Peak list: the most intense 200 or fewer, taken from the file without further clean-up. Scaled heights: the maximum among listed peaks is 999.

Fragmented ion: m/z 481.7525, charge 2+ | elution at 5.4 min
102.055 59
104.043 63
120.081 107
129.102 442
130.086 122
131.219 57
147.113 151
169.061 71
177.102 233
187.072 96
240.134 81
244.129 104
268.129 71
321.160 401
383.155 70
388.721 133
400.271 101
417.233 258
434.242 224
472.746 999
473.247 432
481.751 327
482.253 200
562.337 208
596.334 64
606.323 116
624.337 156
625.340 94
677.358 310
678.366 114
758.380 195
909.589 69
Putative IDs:
- EGVDKIC[+71.0371]K [highly likely, 90%]
Modifications: propionamide on C7
Precursor mass error: +0.2 ppm
Matched intensity: 82%
Bond coverage: 7 of 7
From protein: Histidine biosynthesis bifunctional protein HisIE (hisI, A0A4P9C985)
Protein's organism: Eubacterium maltosivorans
Measured neutral mass: 961.490 Da
Residues whose order the peaks leave open: none
Peak annotations:
102.055: a1
129.102: y1-18
130.086: y1-17
147.113: y1
169.061: b2-18
187.072: b2
244.129: int. DK
268.129: b3-18
321.160: y2
383.155: b4-18
388.721: y6^2
417.233: y7^2
434.242: y3
472.746: p-18^2
473.247: p-18^2+i
481.751: p^2
482.253: p^2+i
562.337: y4
624.337: b6-18
625.340: b6-18+i
677.358: y5
678.366: y5+i

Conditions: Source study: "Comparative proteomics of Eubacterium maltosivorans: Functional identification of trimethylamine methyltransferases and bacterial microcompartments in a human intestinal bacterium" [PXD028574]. The sample material stems from Eubacterium maltosivorans. Cell pellets were sonicated, reduced (DTT), denatured (urea), alkylated (acrylamide), cleaned up by PAC on speedbeads, trypsin-digested overnight; peptides analysed by nanoLC-MS/MS on an Orbitrap Exploris 480. Experimental condition: material: cells; medium: basal medium with 2.5 g/L peptone and 2.5 g/L yeast extract; time: late exponential phase. The proteins underwent trypsin digestion. Instrument: Orbitrap Exploris 480, HCD.